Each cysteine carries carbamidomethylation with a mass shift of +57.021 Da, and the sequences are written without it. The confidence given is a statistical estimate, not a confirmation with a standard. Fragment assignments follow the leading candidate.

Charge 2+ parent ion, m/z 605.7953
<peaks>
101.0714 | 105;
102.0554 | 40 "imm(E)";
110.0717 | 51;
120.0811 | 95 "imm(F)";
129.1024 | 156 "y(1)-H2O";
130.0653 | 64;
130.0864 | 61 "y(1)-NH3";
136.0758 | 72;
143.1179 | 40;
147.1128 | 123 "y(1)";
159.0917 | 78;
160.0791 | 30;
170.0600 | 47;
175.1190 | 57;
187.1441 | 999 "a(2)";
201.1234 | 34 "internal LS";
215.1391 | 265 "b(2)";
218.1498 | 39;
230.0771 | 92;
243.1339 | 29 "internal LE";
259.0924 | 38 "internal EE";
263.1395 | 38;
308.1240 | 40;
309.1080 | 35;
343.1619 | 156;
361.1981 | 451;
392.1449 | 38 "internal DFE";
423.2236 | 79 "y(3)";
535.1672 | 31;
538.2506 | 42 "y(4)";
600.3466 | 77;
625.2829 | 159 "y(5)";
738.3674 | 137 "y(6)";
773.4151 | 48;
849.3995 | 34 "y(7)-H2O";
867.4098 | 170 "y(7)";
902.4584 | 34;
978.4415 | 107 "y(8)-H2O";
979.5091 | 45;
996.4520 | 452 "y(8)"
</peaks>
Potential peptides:
1. TLEELSDFEK [99%]
PTMs: none; Molecular formula: C53H83N11O21; Monoisotopic mass: 1209.5765 Da; Bond coverage: 7 of 9; Measured neutral mass: 1209.576 Da; Order taken from the database: T1-L2, F8-E9

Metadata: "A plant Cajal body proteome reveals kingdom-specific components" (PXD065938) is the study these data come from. The sample was prepared from Nicotiana benthamiana. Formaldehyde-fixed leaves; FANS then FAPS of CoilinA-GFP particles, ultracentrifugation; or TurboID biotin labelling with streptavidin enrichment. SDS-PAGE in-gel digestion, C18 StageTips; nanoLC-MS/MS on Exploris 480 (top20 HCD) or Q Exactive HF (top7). Sample conditions: material: leaf; extract: streptavidin-enriched biotinylated proteins; treatment: biotin labelling; method: Q Exactive HF, top7; pooled peak list. Digested with trypsin. Multiply charged fragments may be listed at their singly charged m/z, since the data were charge-deconvoluted.